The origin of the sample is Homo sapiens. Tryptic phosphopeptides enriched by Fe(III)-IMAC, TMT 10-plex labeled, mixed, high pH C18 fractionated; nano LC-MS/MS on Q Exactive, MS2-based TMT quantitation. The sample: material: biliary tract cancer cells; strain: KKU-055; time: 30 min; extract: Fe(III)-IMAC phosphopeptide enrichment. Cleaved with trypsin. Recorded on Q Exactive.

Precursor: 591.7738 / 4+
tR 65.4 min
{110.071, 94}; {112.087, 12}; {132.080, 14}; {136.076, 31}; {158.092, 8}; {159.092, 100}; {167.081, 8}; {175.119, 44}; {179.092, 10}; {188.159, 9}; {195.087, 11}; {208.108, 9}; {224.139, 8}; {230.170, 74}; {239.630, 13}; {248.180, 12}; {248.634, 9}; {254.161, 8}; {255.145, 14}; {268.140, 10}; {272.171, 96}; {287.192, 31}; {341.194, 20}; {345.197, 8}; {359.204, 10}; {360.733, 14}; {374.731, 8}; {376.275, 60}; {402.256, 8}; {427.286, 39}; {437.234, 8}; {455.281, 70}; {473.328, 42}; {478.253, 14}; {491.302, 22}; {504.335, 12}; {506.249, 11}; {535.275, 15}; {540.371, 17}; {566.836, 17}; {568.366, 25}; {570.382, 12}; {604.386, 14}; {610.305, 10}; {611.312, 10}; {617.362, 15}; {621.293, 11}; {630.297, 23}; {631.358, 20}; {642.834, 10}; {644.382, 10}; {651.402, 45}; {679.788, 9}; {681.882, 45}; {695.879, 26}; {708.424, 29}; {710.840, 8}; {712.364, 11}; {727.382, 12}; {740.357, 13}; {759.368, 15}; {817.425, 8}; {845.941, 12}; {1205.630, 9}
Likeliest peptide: (+229.16)-GPALT(+79.97)PIRDEEWGGHS(+79.97)PR (99%)
Mods: a TMT 6/10/11-plex tag on the N-terminus, phosphorylation on T5 and phosphorylation on S16
Elemental formula: C94[13C]4H153N28[15N]O35P2
Calculated monoisotopic mass: 2363.0664 Da
Mass error: -0.1 ppm
Backbone bonds with an ion: 5 of 17
From protein: Lipolysis-stimulated lipoprotein receptor (LSR, Q86X29)
Residues: 449-466
Organism: Homo sapiens
Residues whose order the peaks leave open: P2-A3, T5-S16
Assigned peaks: Imm-H at 110.071; Imm-R-NH3 at 112.087; y1-NH3 at 158.092; Imm-W at 159.092; y1 at 175.119; int(GH) at 195.087; intact tag at 230.170; y4-H3PO4^2+ at 239.630; y2-H2O at 254.161; y2-NH3 at 255.145; y5-H3PO4^2+ at 268.140; y2 at 272.171; b1 at 287.192; y3-H3PO4 at 341.194; a3 at 427.286; b3 at 455.281; y4-H3PO4 at 478.253; y5-H3PO4 at 535.275; a4 at 540.371; b9-H3PO4^2+ at 566.836; b4 at 568.366; int(PIRDE) at 611.312; b10-H3PO4^2+ at 631.358; b5-H3PO4 at 651.402; b11-H3PO4^2+ at 695.879; y12-H3PO4^2+ at 710.840; int(PIRDEE) at 740.357; y13-H3PO4^2+ at 759.368; b13-H3PO4^2+ at 817.425; b14-H3PO4^2+ at 845.941